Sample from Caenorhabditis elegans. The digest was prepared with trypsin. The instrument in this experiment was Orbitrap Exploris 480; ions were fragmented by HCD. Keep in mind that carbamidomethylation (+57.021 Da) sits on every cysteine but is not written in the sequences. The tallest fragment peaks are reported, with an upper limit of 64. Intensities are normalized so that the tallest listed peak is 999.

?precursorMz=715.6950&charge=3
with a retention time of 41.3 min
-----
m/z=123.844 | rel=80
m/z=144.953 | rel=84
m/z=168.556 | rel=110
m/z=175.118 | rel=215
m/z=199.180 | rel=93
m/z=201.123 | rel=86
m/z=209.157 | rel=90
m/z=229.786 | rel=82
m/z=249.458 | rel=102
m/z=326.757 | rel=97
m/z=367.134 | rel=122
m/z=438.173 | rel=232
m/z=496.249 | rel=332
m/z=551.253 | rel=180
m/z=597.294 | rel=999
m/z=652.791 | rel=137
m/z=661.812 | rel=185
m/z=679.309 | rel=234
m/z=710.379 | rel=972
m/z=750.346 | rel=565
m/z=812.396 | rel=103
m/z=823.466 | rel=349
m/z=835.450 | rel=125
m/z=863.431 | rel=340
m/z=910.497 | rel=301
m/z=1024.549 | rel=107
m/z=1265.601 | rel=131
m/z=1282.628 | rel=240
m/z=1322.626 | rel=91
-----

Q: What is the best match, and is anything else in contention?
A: DNHALQAISGNNSLITGTYR (near certain)

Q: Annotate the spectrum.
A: y_1 +R (175.118), y_4 +GTY (496.249), y_5 +T (597.294), y_6 +I (710.379), y_7 +L (823.466), y_8 +S (910.497), y_9 +N (1024.549), y_12 +SGN (1282.628), b_3 +DNH (367.134), b_4 +A (438.173), b_5 +L (551.253), b_6 +Q (679.309), b_7 +A (750.346), b_8 +I (863.431), b_13 (1322.626), b_13²⁺ (661.812), y_12-NH3 (1265.601), b_13-H2O²⁺ (652.791), internal IS (201.123)

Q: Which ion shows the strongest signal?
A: You are looking at y_5 at m/z 597.294, which corresponds to the last 5 residues (TGTYR), charge 1+.

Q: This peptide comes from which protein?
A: TPR_REGION domain-containing protein (tftc-3, Q95PV7), residues 873 to 892.